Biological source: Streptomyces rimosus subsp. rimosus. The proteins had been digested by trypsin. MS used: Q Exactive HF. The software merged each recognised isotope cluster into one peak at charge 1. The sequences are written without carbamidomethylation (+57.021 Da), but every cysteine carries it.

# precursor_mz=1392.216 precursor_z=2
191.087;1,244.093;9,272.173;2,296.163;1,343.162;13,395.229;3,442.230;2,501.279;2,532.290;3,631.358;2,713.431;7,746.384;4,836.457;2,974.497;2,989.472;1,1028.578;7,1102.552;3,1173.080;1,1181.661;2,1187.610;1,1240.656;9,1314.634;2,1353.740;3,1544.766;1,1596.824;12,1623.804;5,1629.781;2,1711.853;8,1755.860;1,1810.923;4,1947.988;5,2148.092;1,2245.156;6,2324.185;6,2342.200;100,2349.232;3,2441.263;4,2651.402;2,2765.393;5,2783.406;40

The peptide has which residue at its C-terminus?
Arginine, R.

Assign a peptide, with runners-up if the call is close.
DQVVPPTVHVDGGEIPDSLDLVTGAPR
Match probability: 99%

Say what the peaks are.
  244.093 b(2)
  272.173 y(2)
  296.163 int PPT
  343.162 b(3)
  395.229 int VPPT
  442.230 b(4)
  501.279 y(5)
  532.290 int PPTVH
  631.358 int PPTVHV
  713.431 y(7)
  836.457 b(8)
  974.497 y(19)++
  1028.578 y(10)
  1187.610 b(11)
  1240.656 y(12)
  1353.740 y(13)
  1596.824 y(16)
  1623.804 b(16)-NH3
  1711.853 y(17)
  1755.860 b(17)
  1810.923 y(18)
  1947.988 y(19)
  2148.092 y(21)
  2245.156 y(22)
  2324.185 y(23)-H2O
  2342.200 y(23)

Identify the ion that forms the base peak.
At m/z 2342.200: y(23), corresponding to the last 23 residues (PPTVHVDGGEIPDSLDLVTGAPR), charge 1+.

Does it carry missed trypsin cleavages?
None were missed.